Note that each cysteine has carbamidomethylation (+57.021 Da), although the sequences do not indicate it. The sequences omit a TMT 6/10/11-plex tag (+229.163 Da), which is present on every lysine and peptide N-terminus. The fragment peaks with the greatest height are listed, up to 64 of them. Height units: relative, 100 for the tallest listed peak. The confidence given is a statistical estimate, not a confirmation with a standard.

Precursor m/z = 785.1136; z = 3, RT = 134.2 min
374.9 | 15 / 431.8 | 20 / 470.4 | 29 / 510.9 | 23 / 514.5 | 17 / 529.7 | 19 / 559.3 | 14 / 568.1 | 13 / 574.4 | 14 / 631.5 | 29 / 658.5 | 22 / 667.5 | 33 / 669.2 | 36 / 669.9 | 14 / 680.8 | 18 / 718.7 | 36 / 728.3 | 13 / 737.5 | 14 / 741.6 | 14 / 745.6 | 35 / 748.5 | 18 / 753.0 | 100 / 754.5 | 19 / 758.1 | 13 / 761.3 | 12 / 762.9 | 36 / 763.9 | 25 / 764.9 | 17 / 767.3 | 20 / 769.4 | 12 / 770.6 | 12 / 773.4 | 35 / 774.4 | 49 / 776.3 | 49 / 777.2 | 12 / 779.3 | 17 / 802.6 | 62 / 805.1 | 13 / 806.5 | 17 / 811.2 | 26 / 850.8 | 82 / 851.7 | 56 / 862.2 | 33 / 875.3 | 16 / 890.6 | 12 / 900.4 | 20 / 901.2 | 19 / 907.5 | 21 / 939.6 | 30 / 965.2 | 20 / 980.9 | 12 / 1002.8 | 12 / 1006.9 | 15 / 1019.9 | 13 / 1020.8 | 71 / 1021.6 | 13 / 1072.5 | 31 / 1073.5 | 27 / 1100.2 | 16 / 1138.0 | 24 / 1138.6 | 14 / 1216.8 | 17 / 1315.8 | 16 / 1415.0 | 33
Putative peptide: NLAYDTLPVVVHGNGPTK
Reliability: 99%
Theoretical neutral mass: 2352.3207 Da
Precursor error: -0.7 ppm
Intensity explained: 41%
Backbone bonds with an ion: 10 of 17
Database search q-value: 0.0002
Precursor neutral mass: 2352.319 Da
Stretches of unproven order: N1-D5, P8-V9, P16-K18
Fragment matches:
m/z 574.4: y3
m/z 631.5: y4
m/z 745.6: y5
m/z 802.6: y6
m/z 939.6: y7
m/z 470.4: y7 2+
m/z 1138.0: y9
m/z 667.5: y11 2+
m/z 774.4: y13 2+
m/z 806.5: b5
m/z 907.5: b6
m/z 1020.8: b7
m/z 1216.8: b9
m/z 1315.8: b10
m/z 1415.0: b11
m/z 776.3: b12 2+
m/z 805.1: b13 2+
m/z 862.2: b14 2+
m/z 1002.8: b7-H2O
m/z 980.9: b17-H2O 2+
m/z 658.5: b10 2+ or y11-H2O 2+
m/z 890.6: b15 2+ or b6-NH3
m/z 779.3: precursor-H2O 3+
m/z 1021.6: b7 isotope

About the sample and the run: Origin (species): Mus musculus. Recorded for this sample: strain: NIH3T3; material: cell lysate; extract: biotinylated 20(S)-hydroxycholesterol probe pulldown; method: TMT10plex labelling, real-time search. Enzymatic digestion was performed using trypsin. The technique used to fragment the peptides was CID. Fragment m/z values are accurate only to about 0.5.